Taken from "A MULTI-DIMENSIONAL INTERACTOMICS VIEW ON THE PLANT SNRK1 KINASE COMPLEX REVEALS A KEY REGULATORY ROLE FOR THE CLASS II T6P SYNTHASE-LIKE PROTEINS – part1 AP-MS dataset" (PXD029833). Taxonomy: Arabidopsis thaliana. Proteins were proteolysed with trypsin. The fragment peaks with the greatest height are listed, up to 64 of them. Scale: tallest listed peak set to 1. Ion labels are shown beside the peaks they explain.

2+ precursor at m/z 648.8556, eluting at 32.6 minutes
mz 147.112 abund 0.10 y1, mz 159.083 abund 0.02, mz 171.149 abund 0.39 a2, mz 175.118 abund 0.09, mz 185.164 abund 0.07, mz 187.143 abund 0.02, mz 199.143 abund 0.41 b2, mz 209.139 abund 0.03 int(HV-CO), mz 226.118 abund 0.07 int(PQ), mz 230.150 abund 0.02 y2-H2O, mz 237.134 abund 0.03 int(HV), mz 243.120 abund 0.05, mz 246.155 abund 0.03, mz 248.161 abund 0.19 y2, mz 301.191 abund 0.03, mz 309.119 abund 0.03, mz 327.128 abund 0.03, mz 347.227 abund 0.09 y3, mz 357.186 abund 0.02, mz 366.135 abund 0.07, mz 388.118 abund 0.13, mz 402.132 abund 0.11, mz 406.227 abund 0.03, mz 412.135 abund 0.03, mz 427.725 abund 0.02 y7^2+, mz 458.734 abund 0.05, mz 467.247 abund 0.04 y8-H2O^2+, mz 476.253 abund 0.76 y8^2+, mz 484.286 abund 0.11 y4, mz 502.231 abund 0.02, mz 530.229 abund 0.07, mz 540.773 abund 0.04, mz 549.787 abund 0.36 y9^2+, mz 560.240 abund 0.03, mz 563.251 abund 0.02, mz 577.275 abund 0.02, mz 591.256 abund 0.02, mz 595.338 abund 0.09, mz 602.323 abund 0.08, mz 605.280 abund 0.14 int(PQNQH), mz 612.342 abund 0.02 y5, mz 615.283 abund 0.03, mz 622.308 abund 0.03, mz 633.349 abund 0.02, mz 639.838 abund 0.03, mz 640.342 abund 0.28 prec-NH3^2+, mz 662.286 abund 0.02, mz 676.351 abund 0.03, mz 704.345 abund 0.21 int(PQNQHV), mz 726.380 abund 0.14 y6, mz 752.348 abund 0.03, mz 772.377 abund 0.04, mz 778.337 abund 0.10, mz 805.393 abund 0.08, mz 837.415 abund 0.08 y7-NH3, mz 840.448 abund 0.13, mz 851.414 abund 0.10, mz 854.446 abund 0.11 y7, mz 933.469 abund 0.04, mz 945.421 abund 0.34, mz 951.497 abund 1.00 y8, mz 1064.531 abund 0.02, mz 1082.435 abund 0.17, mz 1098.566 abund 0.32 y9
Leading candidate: VVFPQNQHVTK (prob. 99%)
PTMs: none
Chemical formula: C59H93N17O16
Theoretical neutral mass: 1295.6986 Da
Matched intensity: 67%
Bond coverage: 9 of 10
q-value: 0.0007
Order taken from the database: none